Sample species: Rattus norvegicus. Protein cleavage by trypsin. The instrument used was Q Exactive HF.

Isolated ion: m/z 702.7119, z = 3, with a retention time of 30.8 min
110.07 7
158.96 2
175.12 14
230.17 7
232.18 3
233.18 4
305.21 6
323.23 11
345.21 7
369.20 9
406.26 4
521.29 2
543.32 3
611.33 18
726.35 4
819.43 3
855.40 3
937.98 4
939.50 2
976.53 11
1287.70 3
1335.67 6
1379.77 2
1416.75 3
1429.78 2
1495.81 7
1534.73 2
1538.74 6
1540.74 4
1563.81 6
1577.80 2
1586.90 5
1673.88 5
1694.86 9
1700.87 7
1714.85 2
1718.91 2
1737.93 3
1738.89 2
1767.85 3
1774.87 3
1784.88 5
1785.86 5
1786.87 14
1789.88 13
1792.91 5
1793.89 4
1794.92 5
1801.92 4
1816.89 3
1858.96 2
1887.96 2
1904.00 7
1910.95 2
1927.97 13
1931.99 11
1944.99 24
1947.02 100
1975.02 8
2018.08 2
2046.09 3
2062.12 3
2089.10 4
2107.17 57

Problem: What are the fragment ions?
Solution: 175.12 y1 | 369.20 y3 | 611.33 y5 | 726.35 y6 | 855.40 y7 | 1287.70 y8 | 1416.75 y9 | 1563.81 y10 | 1700.87 y11 | 406.26 b1 | 543.32 b2 | 819.43 b4 | 1495.81 b7 | 1737.93 b9 | 110.07 Imm-H | 305.21 whole tag

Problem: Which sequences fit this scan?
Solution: [TMTpro]-THFEK[TMTpro]EDLEGHR [99%]

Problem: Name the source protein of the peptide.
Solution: Sodium-driven chloride bicarbonate exchanger (Slc4a10, Q80ZA5), residues 35 to 46.

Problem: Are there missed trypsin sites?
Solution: The enzyme failed to cut after K5, giving a count of 1.

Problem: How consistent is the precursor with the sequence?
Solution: Against the calculated m/z of 702.7123, the error is -0.6 ppm.